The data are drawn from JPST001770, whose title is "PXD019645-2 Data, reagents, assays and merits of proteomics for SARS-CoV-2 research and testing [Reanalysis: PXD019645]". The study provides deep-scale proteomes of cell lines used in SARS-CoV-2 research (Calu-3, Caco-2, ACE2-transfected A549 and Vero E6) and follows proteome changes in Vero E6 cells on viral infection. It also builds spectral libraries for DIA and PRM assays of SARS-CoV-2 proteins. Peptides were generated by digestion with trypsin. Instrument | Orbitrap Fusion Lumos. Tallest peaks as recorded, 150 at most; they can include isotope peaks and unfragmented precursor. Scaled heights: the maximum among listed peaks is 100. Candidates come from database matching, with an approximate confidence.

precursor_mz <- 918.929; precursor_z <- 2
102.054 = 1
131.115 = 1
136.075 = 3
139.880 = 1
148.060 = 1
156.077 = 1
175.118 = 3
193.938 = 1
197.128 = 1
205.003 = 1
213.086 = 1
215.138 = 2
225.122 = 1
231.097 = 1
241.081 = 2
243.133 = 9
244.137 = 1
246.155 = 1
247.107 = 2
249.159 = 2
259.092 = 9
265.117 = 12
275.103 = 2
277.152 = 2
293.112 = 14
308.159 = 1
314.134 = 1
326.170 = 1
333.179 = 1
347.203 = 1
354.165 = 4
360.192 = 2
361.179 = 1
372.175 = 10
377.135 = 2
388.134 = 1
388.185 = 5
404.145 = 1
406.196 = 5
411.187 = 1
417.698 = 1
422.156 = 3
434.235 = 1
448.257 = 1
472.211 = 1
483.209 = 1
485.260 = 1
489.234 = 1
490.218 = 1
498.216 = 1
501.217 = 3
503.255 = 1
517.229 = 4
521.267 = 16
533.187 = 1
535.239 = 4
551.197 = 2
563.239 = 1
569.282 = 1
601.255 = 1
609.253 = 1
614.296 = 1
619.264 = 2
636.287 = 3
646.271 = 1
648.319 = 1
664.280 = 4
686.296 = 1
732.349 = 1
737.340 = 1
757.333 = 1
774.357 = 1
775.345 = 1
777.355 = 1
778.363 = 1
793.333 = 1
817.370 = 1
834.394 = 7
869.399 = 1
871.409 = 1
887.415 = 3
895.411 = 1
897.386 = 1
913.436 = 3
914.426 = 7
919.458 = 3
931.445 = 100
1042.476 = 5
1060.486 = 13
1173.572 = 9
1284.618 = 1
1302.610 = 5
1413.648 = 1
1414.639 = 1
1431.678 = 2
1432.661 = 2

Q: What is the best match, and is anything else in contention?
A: EYIEELEPPTDSSTAR (confidence 99%)

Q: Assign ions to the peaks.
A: [(931.45, "y9"), (521.27, "y5"), (293.11, "b2"), (1060.49, "y10"), (265.12, "a2"), (372.18, "IEE internal"), (243.13, "IE internal"), (1173.57, "y11"), (259.09, "EE internal"), (914.43, "y9-NH3"), (834.39, "y8"), (1042.48, "y10-H2O"), (406.20, "b3"), (1302.61, "y12"), (388.19, "b3-H2O"), (354.17, "IEE-H2O internal"), (664.28, "b5"), (535.24, "b4"), (517.23, "b4-H2O"), (913.44, "y9-H2O"), (636.29, "y6"), (501.22, "EELE internal"), (175.12, "y1"), (136.08, "immonium Y"), (241.08, "EE-H2O internal"), (619.26, "y6-NH3"), (275.10, "b2-H2O"), (277.15, "YI internal"), (215.14, "IE-CO internal"), (249.16, "YI-CO internal"), (646.27, "b5-H2O"), (411.19, "PPTD internal"), (102.05, "a1"), (434.24, "y4"), (244.14, "IE internal 13C"), (225.12, "IE-H2O internal"), (485.26, "IEEL internal"), (231.10, "EE-CO internal"), (246.16, "y2"), (347.20, "y3"), (417.70, "y8 2+"), (1413.65, "y13-H2O"), (817.37, "y8-NH3"), (737.34, "y7"), (498.22, "PPTDS internal"), (503.26, "y5-H2O"), (314.13, "PTD internal")]

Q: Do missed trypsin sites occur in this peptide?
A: Zero.

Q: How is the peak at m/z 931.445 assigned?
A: At m/z 931.445 the ion is y9, which denotes the last 9 residues (PPTDSSTAR), charge 1+.